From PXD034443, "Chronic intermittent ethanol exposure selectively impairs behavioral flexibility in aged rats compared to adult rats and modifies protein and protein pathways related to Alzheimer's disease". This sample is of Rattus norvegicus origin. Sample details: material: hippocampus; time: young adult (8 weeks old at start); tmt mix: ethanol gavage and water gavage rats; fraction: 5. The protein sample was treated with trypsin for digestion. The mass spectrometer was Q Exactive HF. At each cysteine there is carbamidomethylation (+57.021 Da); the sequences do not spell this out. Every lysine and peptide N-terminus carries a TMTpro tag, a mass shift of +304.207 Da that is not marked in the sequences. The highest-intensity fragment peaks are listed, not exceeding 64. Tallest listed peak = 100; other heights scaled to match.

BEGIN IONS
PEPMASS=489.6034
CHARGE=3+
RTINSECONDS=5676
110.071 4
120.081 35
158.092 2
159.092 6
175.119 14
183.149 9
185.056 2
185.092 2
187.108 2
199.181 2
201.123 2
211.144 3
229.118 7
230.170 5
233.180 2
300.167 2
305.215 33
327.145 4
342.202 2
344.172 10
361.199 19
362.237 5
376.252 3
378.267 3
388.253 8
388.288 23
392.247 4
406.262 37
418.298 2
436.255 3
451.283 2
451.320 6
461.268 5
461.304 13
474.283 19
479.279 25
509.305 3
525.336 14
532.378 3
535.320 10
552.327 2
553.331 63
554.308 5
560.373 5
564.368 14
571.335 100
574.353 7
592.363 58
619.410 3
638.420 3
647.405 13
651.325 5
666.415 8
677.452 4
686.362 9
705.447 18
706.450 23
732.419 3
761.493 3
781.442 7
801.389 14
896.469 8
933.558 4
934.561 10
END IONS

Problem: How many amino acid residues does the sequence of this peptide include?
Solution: Number of residues: 9.

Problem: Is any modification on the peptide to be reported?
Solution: Nope.

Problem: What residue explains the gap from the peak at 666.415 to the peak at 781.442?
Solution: Spacing 115.027 -> aspartate (D), residue mass 115.027.

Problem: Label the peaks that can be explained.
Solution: y1 175.119, y2 361.199, y3 474.283, y4 571.335, y5 686.362, y6 801.389, b1 406.262, b2 553.331, b3 666.415, b4 781.442, b5 896.469, y1-NH3 158.092, y2-NH3 344.172, y4-NH3 554.308, b2-H2O 535.320, a1 378.267, a2 525.336, a3 638.420, PI-CO internal 183.149, LD-CO internal 201.123, PI internal 211.144, LD internal 229.118, Imm-F 120.081, Imm-W 159.092, tag ion 305.215

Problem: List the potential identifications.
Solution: TFLDDPIWR 99%